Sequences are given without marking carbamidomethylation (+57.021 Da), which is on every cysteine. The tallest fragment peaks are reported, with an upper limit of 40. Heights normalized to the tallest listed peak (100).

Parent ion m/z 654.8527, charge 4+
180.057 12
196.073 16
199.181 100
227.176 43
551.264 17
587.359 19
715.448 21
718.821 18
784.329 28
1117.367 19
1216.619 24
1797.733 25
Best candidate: LLVEHQGVSFLLAEM[+15.9949]AM[+15.9949]KVELAR, probability 0.60
Ion assignments:
180.057 12 n/a
196.073 16 n/a
199.181 100 a2
227.176 43 b2
551.264 17 n/a
587.359 19 y5
715.448 21 y6
718.821 18 n/a
784.329 28 n/a
1117.367 19 n/a
1216.619 24 n/a
1797.733 25 n/a

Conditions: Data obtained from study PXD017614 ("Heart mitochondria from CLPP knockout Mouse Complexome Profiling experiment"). The sample originates from Mus musculus. Sample conditions: material: heart mitochondria; extract: digitonin, BN-PAGE gel slices. The digesting enzyme was trypsin. Analysis was carried out on Q Exactive. Peaks come from MaxQuant's processed lists, in which most multiply charged fragments are given as 1+.